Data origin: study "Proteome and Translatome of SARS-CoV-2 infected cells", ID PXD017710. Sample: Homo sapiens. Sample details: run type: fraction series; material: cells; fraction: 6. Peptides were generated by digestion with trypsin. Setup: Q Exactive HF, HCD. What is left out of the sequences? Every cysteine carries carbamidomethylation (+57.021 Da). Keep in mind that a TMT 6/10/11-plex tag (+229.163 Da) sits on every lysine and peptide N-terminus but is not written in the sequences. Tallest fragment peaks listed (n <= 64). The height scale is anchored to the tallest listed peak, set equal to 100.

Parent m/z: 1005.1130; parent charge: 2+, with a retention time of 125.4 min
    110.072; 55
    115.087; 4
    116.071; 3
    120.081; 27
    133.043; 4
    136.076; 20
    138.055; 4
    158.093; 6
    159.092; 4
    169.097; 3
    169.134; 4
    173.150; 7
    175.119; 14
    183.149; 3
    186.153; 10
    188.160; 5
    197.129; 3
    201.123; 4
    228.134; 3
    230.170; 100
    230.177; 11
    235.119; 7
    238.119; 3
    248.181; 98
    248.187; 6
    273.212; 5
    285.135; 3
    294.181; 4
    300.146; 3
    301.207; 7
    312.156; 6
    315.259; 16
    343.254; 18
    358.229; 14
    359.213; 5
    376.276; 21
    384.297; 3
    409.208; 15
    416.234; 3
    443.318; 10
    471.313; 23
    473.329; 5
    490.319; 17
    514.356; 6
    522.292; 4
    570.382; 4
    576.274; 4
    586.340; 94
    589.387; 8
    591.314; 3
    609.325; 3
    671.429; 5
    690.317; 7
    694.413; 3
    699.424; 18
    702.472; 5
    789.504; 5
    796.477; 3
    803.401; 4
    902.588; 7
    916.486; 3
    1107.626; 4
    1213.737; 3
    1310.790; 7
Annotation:
  376.28 y1
  490.32 y2
  589.39 y3
  702.47 y4
  789.50 y5
  902.59 y6
  1213.74 y9
  1310.79 y10
  343.25 b1
  471.31 b2
  586.34 b3
  699.42 b4
  796.48 b5
  1107.63 b8
  315.26 a1
  443.32 a2
  671.43 a4
  294.18 internal PPV
  312.16 internal PVD
  409.21 internal PPVD
  522.29 internal PPVDL
  609.33 internal PPVDLS
  230.17 intact tag
Likeliest peptide: IQDLPPVDLSLVNK (prob. 0.90)
Modifications: only the fixed ones
Molecular formula: C86[13C]8H159N19[15N]2O26
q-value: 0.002
Source protein: Kynureninase (KYNU, Q16719)
Protein's organism: Homo sapiens
Measured neutral mass: 2008.211 Da